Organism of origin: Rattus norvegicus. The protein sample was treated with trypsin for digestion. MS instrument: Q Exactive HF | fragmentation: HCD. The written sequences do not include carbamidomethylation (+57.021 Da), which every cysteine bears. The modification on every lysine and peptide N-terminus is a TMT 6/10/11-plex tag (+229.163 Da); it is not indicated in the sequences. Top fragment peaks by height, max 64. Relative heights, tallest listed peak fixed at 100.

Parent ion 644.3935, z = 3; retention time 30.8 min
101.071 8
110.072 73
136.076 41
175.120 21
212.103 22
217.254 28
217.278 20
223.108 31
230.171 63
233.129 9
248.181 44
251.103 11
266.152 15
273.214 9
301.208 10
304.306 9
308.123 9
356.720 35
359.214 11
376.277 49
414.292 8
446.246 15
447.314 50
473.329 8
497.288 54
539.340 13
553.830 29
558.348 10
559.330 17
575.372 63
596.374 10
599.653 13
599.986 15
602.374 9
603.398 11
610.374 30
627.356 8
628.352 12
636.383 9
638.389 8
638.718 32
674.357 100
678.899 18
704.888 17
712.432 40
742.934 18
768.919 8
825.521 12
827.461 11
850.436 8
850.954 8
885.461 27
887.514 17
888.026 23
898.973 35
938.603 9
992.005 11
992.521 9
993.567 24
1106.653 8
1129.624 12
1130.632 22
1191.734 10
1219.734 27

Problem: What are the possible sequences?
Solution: GRPLPQDLLHQAK
Conf.: 0.99
Next best: none

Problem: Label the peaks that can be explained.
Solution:
| m/z | ion |
|---|---|
| 376.277 | y1 |
| 447.314 | y2 |
| 575.372 | y3 |
| 712.432 | y4 |
| 356.720 | y4++ |
| 825.521 | y5 |
| 938.603 | y6 |
| 993.567 | b7 |
| 497.288 | b7++ |
| 1106.653 | b8 |
| 553.830 | b8++ |
| 1219.734 | b9 |
| 610.374 | b9++ |
| 678.899 | b10++ |
| 742.934 | b11++ |
| 558.348 | y3-NH3 |
| 638.389 | p-H2O+++ |
| 638.718 | p-NH3+++ |
| 101.071 | immonium Q |
| 110.072 | immonium H |
| 230.171 | intact tag |